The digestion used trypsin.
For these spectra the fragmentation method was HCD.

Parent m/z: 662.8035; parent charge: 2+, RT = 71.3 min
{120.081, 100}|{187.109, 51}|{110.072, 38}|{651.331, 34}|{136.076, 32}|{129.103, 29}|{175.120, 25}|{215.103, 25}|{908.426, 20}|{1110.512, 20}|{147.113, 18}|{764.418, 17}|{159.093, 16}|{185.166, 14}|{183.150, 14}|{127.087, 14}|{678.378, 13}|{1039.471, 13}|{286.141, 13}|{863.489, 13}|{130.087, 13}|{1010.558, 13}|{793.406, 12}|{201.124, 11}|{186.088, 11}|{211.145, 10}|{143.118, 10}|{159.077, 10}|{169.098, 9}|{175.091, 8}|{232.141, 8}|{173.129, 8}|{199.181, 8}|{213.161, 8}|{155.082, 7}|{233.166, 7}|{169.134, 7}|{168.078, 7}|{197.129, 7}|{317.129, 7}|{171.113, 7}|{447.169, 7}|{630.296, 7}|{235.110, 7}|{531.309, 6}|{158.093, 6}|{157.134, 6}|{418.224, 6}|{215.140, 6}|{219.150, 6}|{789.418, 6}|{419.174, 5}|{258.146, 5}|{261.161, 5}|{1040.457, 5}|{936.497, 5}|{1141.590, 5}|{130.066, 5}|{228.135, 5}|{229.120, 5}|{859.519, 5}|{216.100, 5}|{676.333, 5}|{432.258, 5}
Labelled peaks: y1+ +R (175.120) | y2+ +G (232.141) | y3+ +W (418.224) | y4+ +L (531.309) | y5+ +F (678.378) | y6+ +D (793.406) | y7+ +D (908.426) | y8+ +M (1039.471) | y9+ +A (1110.512) | b2+ +DV (215.103) | b3+ +A (286.141) | y1-NH3+ (158.093) | a2+ (187.109) | a3+ (258.146) | int(VA-CO) (143.118) | int(VA) (171.113) | int(FL-CO) (233.166) | int(FL) (261.161) | imm(F) (120.081) | imm(W) (159.093)
Best candidate: DVAMDDFLWGR (confidence 99%)
Modifications: none
Chemical formula: C59H85N15O18S
Calculated mass: 1323.5918 Da
Share of listed intensity explained: 44%
Bonds covered: 9 of 10
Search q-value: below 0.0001
Precursor neutral mass: 1323.592 Da